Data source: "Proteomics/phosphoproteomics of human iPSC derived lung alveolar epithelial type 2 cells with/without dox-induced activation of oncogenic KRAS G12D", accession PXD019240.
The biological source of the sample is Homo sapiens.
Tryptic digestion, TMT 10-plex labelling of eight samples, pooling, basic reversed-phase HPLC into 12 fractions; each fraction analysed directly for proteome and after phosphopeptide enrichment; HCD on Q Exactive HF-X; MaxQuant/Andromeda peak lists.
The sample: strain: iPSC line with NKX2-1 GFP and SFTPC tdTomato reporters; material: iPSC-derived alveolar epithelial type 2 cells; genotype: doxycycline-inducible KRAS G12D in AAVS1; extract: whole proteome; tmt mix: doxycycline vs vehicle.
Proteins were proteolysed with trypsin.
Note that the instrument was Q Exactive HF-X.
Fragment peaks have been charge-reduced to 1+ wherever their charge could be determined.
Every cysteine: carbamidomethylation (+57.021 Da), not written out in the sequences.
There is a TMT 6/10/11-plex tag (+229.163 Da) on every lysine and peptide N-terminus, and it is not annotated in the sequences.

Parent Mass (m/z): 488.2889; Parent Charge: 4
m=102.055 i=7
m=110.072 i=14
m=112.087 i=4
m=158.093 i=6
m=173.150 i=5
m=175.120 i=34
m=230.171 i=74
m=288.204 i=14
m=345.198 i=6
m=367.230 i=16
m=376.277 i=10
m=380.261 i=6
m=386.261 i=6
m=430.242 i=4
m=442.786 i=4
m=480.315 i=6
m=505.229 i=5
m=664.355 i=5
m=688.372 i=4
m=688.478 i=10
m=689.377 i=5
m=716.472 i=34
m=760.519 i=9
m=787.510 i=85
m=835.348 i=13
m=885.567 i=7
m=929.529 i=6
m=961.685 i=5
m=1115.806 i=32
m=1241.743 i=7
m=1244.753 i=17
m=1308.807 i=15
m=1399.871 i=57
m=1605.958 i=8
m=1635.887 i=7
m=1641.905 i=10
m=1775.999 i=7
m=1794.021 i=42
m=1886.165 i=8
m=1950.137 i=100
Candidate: DCSQDLLKKR
Estimated confidence: 90%
PTMs: only the fixed ones
Precursor error: -3.7 ppm
Share of listed intensity explained: 39%
Backbone bonds with an ion: 4 of 9
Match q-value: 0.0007
From protein: Centromere protein F (CENPF, P49454)
Location: 568-577
Measured neutral mass: 1949.126 Da
Peaks accounted for:
  175.120 y1
  1115.806 y5
  1605.958 y9
  345.198 b1
  505.229 b2
  835.348 b5
  158.093 y1-17
  1950.137 precursor
  112.087 imm. R-17
  230.171 cleaved tag